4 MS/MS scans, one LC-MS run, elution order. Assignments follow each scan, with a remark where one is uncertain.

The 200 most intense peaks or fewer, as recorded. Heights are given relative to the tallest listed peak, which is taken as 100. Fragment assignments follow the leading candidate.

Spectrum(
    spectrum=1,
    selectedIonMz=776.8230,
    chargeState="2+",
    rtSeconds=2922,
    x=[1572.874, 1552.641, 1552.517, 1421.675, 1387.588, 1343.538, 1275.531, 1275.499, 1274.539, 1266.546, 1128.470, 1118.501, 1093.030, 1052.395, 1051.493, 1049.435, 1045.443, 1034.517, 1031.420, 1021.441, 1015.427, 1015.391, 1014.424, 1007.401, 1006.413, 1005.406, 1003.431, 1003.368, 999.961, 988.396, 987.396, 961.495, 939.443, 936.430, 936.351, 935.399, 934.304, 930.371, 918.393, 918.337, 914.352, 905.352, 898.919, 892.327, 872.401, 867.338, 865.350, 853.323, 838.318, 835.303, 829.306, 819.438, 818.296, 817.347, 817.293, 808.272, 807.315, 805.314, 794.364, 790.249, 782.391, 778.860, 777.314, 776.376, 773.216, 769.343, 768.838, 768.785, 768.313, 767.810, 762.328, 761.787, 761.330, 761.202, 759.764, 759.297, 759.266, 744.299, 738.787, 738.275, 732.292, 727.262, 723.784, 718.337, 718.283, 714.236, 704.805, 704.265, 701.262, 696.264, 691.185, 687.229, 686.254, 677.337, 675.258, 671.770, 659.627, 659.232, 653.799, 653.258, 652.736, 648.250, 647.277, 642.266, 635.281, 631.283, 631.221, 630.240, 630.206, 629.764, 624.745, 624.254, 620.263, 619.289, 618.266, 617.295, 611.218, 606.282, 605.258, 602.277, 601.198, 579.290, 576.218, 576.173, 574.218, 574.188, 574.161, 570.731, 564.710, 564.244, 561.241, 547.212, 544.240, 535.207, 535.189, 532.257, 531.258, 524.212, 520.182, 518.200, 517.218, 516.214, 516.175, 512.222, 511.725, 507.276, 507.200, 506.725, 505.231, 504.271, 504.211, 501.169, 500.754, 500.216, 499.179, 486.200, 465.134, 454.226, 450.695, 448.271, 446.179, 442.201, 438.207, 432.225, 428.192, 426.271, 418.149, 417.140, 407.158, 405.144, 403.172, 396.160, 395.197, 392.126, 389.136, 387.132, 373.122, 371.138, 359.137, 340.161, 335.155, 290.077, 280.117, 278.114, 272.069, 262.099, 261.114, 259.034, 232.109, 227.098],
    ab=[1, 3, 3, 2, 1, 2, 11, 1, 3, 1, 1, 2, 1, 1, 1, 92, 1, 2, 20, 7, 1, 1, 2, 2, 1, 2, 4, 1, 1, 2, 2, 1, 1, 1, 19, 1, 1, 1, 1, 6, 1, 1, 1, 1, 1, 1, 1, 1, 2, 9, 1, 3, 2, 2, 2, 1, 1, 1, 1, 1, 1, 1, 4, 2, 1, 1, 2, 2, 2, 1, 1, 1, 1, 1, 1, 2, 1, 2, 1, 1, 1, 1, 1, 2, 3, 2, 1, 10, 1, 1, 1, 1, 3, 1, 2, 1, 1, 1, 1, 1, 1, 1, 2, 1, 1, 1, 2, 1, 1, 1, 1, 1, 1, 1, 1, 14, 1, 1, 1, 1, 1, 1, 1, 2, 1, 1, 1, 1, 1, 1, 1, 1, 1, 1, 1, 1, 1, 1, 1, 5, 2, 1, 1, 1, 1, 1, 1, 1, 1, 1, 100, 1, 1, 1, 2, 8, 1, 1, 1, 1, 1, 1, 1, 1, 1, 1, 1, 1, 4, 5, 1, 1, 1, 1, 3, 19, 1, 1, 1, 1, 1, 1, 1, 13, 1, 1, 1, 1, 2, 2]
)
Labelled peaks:
278.114 → y2+
407.158 → y3+
504.211 → y4+
617.295 → y5+
718.337 → y6+
403.172 → b3+
518.200 → b4+
704.265 → b6+
835.303 → b7+
936.351 → b8+
1049.435 → b9+
1275.531 → b11+
718.283 → b12++
486.200 → y4-H2O+
501.169 → b4-NH3+
686.254 → b6-H2O+
687.229 → b6-NH3+
817.293 → b7-H2O+
918.337 → b8-H2O+
1031.420 → b9-H2O+
516.214 → b9-H2O++
1128.470 → b10-H2O+
1021.441 → a9+
767.810 → parent-H2O++
768.313 → parent-NH3++
1552.641 → parent+
272.069 → int(EC(cam)-H2O)
290.077 → int(EC(cam))
387.132 → int(PEC(cam))
500.216 → int(LPEC(cam))
818.296 → b7-H2O+ M+1
Candidates, best first:
#1 KC(cam)NDGEMTLPEC(cam)V (firm, 99%)
Monoisotopic mass: 1551.6368 Da
Precursor neutral mass: 1551.631 Da
Stretches of unproven order: K1-N3, G5-E6

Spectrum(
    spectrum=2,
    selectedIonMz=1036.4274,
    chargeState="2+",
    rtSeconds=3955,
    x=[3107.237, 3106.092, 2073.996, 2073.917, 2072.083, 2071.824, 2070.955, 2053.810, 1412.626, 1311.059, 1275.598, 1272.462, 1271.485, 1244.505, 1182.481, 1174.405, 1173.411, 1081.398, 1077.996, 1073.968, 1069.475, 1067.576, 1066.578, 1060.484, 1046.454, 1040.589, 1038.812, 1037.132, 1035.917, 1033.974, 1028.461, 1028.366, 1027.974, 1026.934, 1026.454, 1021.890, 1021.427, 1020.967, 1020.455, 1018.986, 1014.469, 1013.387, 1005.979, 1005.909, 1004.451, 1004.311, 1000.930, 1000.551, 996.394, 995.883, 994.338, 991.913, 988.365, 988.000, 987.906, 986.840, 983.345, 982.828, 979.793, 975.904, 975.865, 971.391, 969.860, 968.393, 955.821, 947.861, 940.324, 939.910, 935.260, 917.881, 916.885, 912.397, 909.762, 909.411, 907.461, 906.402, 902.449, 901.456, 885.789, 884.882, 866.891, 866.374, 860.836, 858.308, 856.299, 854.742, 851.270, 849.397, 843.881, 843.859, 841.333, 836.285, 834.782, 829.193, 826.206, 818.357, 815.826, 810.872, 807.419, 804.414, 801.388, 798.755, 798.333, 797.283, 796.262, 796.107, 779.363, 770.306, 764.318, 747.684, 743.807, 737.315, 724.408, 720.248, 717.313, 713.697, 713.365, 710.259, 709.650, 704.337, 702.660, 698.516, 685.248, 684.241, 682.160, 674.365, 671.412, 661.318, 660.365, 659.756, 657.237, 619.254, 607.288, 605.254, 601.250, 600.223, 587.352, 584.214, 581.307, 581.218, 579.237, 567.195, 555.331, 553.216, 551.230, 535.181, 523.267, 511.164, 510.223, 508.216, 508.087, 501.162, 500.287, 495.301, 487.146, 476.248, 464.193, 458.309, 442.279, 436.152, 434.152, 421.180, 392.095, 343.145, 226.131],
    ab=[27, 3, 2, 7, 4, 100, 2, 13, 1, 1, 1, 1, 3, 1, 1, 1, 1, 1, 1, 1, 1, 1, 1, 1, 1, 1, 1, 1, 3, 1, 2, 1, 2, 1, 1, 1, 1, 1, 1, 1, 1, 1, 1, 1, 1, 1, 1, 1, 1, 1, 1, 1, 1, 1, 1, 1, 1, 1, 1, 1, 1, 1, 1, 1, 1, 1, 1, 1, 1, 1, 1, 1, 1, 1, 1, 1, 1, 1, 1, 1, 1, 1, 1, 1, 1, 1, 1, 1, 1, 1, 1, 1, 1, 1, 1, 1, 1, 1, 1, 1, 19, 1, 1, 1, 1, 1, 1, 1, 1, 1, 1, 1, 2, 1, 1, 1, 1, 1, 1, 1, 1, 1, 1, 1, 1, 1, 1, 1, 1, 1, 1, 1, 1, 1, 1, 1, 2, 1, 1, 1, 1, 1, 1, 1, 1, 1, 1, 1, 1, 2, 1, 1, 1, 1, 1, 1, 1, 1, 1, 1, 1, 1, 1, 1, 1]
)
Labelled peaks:
421.180 → y3+
508.216 → y4+
607.288 → y5+
704.337 → y6+
801.388 → y7+
1060.484 → y9+
434.152 → b3+
581.218 → b4+
710.259 → b5+
1271.485 → b11+
737.315 → y14-H2O++
Candidates, best first:
#1 C(cam)C(cam)IFESGSAC(cam)VPPVSMDR (tentative, 60%)
Precursor neutral mass: 2070.840 Da

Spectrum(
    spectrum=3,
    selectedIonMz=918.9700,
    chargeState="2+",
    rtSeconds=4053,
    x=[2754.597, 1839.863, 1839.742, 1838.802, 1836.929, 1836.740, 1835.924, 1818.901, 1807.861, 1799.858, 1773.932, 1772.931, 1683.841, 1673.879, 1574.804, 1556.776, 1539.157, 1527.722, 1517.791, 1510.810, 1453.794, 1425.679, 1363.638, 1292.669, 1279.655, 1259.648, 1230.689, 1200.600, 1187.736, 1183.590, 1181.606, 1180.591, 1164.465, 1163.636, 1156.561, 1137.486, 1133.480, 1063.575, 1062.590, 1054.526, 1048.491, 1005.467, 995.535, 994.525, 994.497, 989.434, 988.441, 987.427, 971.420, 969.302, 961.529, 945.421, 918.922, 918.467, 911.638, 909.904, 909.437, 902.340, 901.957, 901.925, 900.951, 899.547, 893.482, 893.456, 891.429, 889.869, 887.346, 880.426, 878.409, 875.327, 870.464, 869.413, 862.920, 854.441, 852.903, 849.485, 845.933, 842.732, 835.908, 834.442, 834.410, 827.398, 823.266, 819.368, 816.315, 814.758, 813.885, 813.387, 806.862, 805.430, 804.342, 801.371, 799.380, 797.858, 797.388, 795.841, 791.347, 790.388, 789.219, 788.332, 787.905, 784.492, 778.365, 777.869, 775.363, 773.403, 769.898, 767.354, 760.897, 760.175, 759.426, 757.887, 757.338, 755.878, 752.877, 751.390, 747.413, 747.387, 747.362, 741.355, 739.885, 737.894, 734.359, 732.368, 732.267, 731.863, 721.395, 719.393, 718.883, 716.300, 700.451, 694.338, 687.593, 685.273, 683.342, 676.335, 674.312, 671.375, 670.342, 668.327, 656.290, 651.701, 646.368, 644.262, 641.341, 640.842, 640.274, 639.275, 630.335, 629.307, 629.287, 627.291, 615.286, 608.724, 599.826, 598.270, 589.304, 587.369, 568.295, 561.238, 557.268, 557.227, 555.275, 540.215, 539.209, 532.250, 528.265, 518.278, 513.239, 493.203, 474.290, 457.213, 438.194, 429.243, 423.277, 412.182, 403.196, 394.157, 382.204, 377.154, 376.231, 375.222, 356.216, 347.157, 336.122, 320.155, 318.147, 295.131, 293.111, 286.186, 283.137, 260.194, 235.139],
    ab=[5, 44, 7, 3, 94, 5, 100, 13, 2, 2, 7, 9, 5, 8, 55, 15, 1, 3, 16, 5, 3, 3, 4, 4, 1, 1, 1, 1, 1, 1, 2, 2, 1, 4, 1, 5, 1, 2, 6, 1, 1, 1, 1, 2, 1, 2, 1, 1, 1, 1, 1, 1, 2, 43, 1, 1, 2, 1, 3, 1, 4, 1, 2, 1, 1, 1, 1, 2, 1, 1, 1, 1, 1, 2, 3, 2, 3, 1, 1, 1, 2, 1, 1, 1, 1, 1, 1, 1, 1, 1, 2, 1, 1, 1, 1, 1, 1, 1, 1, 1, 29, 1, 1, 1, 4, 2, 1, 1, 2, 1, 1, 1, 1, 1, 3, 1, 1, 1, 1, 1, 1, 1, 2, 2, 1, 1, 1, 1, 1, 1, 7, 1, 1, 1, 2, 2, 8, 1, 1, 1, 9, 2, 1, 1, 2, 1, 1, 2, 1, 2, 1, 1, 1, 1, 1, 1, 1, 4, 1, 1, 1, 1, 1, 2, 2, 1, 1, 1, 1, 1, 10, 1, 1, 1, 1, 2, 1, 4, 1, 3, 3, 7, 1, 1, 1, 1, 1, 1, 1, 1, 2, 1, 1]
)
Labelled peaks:
260.194 → y2+
375.222 → y3+
474.290 → y4+
587.369 → y5+
700.451 → y6+
961.529 → y8+
1062.590 → y9+
1163.636 → y10+
1292.669 → y11+
1517.791 → y13+
1574.804 → y14+
787.905 → y14++
1673.879 → y15+
320.155 → b3+
674.312 → b6+
775.363 → b7+
1137.486 → b10+
1363.638 → b12+
1510.810 → y14-CH4SO+
1556.776 → y14-H2O+
656.290 → b6-H2O+
757.338 → b7-H2O+
235.139 → a2+
747.362 → a7+
1836.929 → parent+
283.137 → int(GPQ)
382.204 → int(VGPQ)
412.182 → int(GPQE)
Candidates, best first:
#1 YVGPQETTNM(ox)LIVDIK (firm, 99%)
Monoisotopic mass: 1835.9339 Da
Precursor neutral mass: 1835.925 Da
Stretches of unproven order: P4-Q5, N9-M10, I15-K16

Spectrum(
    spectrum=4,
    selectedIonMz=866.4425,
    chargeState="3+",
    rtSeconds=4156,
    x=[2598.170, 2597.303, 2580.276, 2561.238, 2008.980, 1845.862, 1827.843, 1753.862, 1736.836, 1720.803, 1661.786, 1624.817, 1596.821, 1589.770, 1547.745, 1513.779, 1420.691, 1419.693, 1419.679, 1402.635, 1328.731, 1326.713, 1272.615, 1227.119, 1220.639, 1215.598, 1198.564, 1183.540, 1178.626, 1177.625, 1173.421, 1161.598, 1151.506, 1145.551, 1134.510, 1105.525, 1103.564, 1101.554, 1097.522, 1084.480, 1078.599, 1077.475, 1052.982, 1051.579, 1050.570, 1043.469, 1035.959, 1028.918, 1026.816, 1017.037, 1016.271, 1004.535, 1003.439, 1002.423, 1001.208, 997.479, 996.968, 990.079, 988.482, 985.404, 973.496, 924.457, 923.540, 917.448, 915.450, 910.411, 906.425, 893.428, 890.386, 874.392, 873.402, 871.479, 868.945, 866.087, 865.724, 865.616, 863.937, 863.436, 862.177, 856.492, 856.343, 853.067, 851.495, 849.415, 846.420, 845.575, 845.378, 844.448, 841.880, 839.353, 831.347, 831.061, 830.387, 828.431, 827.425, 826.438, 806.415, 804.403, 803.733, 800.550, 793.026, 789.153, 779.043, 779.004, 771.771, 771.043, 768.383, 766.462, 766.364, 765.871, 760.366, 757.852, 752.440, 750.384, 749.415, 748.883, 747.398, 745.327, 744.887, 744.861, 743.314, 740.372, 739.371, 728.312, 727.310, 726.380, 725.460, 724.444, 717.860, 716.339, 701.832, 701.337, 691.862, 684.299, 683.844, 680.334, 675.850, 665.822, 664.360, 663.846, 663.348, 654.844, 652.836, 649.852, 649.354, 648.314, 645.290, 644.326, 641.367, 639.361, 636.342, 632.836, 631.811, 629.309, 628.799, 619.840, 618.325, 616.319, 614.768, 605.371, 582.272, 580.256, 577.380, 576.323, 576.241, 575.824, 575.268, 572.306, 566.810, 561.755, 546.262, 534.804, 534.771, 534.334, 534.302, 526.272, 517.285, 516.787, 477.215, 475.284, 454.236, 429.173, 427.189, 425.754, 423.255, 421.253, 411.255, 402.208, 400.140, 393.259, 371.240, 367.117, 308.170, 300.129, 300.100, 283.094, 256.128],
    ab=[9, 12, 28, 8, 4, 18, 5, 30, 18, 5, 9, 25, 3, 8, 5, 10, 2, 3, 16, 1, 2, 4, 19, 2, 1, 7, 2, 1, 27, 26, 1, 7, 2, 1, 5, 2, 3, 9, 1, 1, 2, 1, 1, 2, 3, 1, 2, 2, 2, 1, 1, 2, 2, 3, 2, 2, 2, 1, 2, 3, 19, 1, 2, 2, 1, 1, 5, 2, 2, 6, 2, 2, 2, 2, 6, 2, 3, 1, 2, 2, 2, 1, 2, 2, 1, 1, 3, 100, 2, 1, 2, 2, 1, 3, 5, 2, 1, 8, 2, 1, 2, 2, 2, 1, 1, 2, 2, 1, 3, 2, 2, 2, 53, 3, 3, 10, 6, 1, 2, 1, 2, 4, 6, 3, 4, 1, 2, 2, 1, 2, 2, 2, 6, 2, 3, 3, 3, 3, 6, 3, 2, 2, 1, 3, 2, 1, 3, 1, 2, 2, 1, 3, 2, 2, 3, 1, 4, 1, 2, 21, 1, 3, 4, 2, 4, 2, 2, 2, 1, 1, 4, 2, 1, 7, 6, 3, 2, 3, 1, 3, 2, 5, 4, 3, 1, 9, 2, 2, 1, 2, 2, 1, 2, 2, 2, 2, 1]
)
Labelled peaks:
475.284 → y4+
747.398 → y7+
844.448 → y8+
973.496 → y9+
1101.554 → y10+
1215.598 → y11+
1272.615 → y12+
1419.693 → y13+
1547.745 → y14+
1661.786 → y15+
1845.862 → y17+
996.968 → y18++
308.170 → b3+
421.253 → b4+
534.334 → b5+
605.371 → b6+
752.440 → b7+
1050.570 → b10+
1178.626 → b11+
663.348 → b12++
691.862 → b13++
748.883 → b14++
1624.817 → b15+
1753.862 → b16+
2008.980 → b19+
1105.525 → b21++
572.306 → y5-NH3+
826.438 → y8-H2O+
827.425 → y8-NH3+
1198.564 → y11-NH3+
1402.635 → y13-NH3+
701.337 → y13-H2O++
701.832 → y13-NH3++
765.871 → y14-NH3++
1827.843 → y17-H2O+
516.787 → b10-H2O++
1161.598 → b11-NH3+
654.844 → b12-NH3++
804.403 → b15-NH3++
1736.836 → b16-NH3+
917.448 → b17-NH3++
393.259 → a4+
577.380 → a6+
724.444 → a7+
1596.821 → a15+
2597.303 → parent+
256.128 → int(PGT)
300.129 → int(GNQ)
427.189 → int(PSNQ)
429.173 → int(GNQE)
517.285 → b10-H2O++ M+1
663.846 → b12++ M+1
828.431 → y8-NH3+ M+1
997.479 → y18++ M+1
1051.579 → b10+ M+1
1420.691 → y13+ M+1
Candidates, best first:
#1 GLHILAFPSNQFGNQEPGTNSQIK (firm, 99%)
Monoisotopic mass: 2596.3034 Da
Precursor neutral mass: 2596.306 Da
Stretches of unproven order: G1-H3, P8-S9, G18-T19, Q22-K24

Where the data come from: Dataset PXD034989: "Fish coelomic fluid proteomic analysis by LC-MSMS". Protein cleavage by trypsin. MS instrument: timsTOF Pro.